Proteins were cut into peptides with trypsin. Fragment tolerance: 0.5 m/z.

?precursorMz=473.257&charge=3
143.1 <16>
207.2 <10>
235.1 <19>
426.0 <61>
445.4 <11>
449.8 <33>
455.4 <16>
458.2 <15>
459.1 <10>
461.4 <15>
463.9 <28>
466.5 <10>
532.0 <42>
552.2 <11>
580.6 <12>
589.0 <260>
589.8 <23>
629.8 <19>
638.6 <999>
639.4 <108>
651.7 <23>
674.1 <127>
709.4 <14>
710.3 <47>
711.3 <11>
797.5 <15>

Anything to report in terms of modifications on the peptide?
No, none to report.

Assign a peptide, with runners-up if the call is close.
- AAVNFVLSFAHNK, probability 0.99

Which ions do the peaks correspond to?
y9^2+ 532.0, y10^2+ 589.0, y11^2+ 638.6, y11^3+ 426.0, y12^2+ 674.1

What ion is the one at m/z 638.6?
The identity of the m/z 638.6 peak is y11^2+: the last 11 residues (VNFVLSFAHNK), charge 2+.

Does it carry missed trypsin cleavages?
Count: 0.